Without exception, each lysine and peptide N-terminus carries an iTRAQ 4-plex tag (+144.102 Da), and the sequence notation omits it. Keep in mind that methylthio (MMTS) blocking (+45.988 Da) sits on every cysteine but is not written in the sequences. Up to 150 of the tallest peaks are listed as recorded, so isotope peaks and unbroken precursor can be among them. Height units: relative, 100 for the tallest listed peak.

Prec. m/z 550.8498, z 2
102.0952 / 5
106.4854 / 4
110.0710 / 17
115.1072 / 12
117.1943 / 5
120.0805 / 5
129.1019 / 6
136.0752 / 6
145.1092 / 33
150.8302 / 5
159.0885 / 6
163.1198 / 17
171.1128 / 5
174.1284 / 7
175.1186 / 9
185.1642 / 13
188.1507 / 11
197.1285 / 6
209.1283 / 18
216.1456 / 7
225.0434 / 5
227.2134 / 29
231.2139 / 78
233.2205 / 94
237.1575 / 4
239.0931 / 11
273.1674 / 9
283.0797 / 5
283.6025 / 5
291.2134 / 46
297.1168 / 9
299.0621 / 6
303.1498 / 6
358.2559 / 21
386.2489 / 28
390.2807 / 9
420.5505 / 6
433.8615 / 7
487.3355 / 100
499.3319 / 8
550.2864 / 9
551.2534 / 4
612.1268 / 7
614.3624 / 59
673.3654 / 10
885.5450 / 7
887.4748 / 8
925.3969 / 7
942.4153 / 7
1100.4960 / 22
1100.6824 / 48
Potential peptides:
  AGIIDPVK: 0.99
Modifications: only the fixed ones
Molecular formula: C45[13C]6H89N11[15N]2O13
Monoisotopic mass: 1099.6845 Da
Mass error: +0.5 ppm
Bond coverage: 7 of 7
Neutral mass: 1099.685 Da
Matched peaks: 115.1072 is reporter ion | 145.1092 is cleaved tag | 188.1507 is a1 | 216.1456 is b1 | 273.1674 is b2 | 291.2134 is y1 | 358.2559 is a3 | 386.2489 is b3 | 390.2807 is y2 | 487.3355 is y3 | 499.3319 is b4 | 614.3624 is b5 | 885.5450 is y7 | 1100.6824 is prec

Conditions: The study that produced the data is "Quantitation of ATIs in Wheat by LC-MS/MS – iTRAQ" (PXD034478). Species in the dataset: Triticum aestivum and Triticum turgidum subsp. durum. Sample details: material: wholemeal flour (grain); extract: total extractable protein (50% 1-propanol, Tris-HCl, DTT), tryptic peptides; itraq mix: control cultivar (114, 116) and ATI-silenced line (115, 117). Digest: trypsin. The measurements were made on Q Exactive HF.